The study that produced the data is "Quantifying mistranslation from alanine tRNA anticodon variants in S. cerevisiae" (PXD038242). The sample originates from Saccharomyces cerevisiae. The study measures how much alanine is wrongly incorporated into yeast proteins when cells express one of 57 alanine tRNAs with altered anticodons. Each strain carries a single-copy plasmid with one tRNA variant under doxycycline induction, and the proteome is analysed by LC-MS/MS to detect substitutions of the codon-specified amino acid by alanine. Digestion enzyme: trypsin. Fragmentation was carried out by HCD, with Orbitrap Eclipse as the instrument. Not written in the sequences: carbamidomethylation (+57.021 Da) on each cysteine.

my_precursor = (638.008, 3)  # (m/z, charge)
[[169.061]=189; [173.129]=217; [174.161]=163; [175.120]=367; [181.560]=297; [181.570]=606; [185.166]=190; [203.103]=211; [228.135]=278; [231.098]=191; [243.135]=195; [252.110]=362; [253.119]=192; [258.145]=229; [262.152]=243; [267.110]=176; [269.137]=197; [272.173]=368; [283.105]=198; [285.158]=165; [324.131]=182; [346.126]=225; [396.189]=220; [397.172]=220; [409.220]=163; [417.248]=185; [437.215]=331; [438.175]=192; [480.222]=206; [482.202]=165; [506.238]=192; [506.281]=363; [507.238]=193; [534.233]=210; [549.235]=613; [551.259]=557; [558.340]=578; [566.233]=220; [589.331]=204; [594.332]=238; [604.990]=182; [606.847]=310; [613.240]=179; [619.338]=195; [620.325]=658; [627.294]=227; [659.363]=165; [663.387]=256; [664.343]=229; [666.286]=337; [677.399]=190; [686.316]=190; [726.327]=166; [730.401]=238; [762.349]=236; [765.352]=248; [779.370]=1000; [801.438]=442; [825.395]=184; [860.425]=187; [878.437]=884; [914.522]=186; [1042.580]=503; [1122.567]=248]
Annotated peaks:
mz,ion
1042.580,y10+
801.438,y7+
175.120,y1+
606.847,y11++
663.387,y12++
730.401,y6+
169.061,b2-H2O+
914.522,y8+
659.363,y5+
482.202,b5-H2O+
Putative peptide: EGQNASIK[Acetyl]GAIAAAHYIR
Estimated confidence: strong, 90%
Calculated monoisotopic mass: 1910.9963 Da | Share of listed intensity explained: 16% | Bonds covered: 8 of 17 | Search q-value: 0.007 | Measured neutral mass: 1911.002 Da